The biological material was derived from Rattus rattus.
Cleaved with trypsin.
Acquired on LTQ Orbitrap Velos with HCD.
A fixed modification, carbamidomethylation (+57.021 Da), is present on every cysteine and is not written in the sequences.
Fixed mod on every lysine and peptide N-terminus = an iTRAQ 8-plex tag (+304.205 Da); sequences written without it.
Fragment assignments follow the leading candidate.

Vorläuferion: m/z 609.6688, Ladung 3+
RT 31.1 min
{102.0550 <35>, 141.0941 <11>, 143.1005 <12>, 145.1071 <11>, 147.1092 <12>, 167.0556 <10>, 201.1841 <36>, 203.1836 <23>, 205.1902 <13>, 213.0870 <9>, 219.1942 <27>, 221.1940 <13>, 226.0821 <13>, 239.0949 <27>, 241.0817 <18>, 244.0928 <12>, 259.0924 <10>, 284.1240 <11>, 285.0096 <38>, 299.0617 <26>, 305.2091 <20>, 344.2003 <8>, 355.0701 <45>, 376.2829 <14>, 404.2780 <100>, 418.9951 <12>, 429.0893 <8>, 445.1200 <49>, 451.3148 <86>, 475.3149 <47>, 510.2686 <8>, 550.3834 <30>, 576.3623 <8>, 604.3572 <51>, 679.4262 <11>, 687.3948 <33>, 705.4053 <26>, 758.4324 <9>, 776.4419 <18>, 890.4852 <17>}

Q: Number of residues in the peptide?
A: Residues: 11.

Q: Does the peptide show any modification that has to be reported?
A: Nope.

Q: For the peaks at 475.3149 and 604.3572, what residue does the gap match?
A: The distance between the peaks is 129.0423, which fits the residue mass of glutamate (E), 129.0426.

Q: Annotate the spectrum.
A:
ion	m/z
y1	451.3148
y2	550.3834
y3	679.4262
b1	404.2780
b2	475.3149
b3	604.3572
b4	705.4053
b5	776.4419
b6	890.4852
b4-H2O	687.3948
b5-H2O	758.4324
a1	376.2829
a3	576.3623
NE-H2O internal	226.0821
EE-H2O internal	241.0817
NE internal	244.0928
EE internal	259.0924
immonium E	102.0550
cleaved tag	305.2091

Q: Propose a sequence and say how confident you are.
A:
* VAETANEEEVK	almost certain

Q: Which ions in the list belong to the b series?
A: b1, b2, b3, b4, b5 and b6.